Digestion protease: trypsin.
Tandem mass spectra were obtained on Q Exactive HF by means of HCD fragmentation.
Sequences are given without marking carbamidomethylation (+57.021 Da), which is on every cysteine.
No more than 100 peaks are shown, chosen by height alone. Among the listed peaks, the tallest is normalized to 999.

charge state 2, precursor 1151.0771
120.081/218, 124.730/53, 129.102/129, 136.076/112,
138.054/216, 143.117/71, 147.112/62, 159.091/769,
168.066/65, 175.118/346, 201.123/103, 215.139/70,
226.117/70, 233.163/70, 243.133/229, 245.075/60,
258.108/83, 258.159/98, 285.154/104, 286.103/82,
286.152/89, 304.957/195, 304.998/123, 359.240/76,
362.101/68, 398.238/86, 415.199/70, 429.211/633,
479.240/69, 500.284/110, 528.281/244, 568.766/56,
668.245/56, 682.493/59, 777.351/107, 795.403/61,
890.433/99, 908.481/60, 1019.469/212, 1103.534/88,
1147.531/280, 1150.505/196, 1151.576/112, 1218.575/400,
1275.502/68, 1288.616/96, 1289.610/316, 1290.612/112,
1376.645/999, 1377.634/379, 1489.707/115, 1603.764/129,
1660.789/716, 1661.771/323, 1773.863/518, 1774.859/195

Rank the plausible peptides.
1. LEWVLGNISAAQELCEEALR - 99%

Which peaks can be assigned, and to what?
159.091 is immonium W, 175.118 is y1, 201.123 is internal IS, 215.139 is a2, 243.133 is b2, 258.108 is internal QE, 258.159 is internal WV-CO, 285.154 is internal LGN, 286.152 is internal WV, 359.240 is y3, 398.238 is internal LGNI, 415.199 is internal EWV, 429.211 is b3, 500.284 is a4, 528.281 is b4, 777.351 is y6, 795.403 is b7-NH3, 890.433 is y7, 908.481 is b8-NH3, 1019.469 is y8, 1147.531 is y9, 1218.575 is y10, 1289.610 is y11, 1290.612 is y11 iso1, 1376.645 is y12, 1489.707 is y13, 1603.764 is y14, 1660.789 is y15, 1773.863 is y16, 1774.859 is y16 iso1

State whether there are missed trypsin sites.
It has none.

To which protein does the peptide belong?
Pre-mRNA-processing factor 6 (Prpf6, Q91YR7), residues 684 to 703.